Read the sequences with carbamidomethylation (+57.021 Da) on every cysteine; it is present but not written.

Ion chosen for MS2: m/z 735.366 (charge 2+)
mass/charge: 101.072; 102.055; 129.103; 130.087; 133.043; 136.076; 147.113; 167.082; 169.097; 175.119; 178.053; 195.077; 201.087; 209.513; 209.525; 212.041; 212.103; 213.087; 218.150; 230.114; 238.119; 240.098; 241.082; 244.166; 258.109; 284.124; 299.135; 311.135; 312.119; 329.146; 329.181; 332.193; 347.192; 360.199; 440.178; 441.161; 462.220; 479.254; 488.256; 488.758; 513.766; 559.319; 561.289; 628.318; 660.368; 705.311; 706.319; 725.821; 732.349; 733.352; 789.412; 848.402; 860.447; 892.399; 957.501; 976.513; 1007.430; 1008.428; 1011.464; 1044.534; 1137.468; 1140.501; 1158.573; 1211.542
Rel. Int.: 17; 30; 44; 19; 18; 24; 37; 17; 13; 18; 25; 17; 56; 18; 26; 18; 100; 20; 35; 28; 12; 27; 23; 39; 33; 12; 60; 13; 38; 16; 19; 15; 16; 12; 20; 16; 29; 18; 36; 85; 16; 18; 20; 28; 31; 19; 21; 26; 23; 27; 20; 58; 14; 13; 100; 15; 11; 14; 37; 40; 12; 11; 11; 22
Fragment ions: y1 = 147.113, y3 = 332.193, y6 = 559.319, y7 = 660.368, y8 = 789.412, y9 = 860.447, y10 = 957.501, y10++ = 479.254, y11 = 1044.534, y12 = 1158.573, y13++ = 628.318, y1-H2O = 129.103, y1-NH3 = 130.087, y11-H2O++ = 513.766, b11-NH3 = 1008.428, internal-PNS = 299.135, internal-TGGL = 329.181, immonium Q = 101.072, immonium E = 102.055
Sequences that fit:
#1 VDPNSPAETGGLGQK (confidence 99%)
Mods: none
Molecular formula: C61H100N18O24
Explained intensity: 32%
Bonds covered: 10 of 14
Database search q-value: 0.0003
Precursor neutral mass: 1468.717 Da
Residues whose order the peaks leave open: V1-D2, G10-L12, G13-Q14
Likely co-fragmented peptide: QEAEYGTEVDEAK, 2+, precursor 734.83. Ions: y2 = 218.150, b2 = 258.109, b3 = 329.146, y3 = 347.192, y4 = 462.220, y5 = 561.289, y8 = 848.402, b9 = 1007.430, y9 = 1011.464, y10 = 1140.501, y11 = 1211.542

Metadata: The sample was sourced from Macrostomum lignano. The sample: strain: DV1; material: tail tissue; extract: deglycosylated. The protein sample was treated with trypsin for digestion. Which instrument and fragmentation? Q Exactive and HCD.